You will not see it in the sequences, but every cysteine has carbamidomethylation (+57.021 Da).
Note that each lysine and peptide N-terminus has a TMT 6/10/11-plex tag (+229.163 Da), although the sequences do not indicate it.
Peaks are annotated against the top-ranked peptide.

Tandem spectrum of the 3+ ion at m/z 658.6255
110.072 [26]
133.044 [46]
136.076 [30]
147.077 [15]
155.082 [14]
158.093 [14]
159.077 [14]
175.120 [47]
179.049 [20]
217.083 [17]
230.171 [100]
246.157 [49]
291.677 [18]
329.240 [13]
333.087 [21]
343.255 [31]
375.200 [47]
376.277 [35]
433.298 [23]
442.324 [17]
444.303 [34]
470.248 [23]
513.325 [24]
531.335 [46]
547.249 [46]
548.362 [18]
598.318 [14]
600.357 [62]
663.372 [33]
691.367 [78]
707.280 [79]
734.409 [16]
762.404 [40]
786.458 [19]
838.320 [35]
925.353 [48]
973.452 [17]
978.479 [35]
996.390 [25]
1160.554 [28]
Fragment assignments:
175.120  y1+ +R
246.157  y2+ +A
375.200  y3+ +E
547.249  y5+ +GD
707.280  y6+ +C
838.320  y7+ +M
925.353  y8+ +S
996.390  y9+ +A
343.255  b1+ +L
444.303  b2+ +T
531.335  b3+ +S
691.367  b4+ +C
762.404  b5+ +A
978.479  b7+ +TN[Deamidated]
158.093  y1-NH3+
513.325  b3-H2O+
663.372  a4+
734.409  a5+
159.077  internal AS
217.083  internal TN[Deamidated]
333.087  internal CGD
133.044  immonium C(cam)
230.171  intact tag
Potential peptides: {"LTSCATN[Deamidated]ASMCGDEAR": "confident"}
PTMs: deamidation on N7; Monoisotopic mass: 1972.8492 Da; Precursor mass error: +2.8 ppm; Share of listed intensity explained: 70%; Bonds covered: 13 of 15; Taxon: Mus musculus; Neutral mass: 1972.855 Da; Residues whose order the peaks leave open: T6-N7, G12-D13

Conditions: The sample was obtained from Mus musculus. The sample: strain: C57BL/6J; material: pancreatic islets.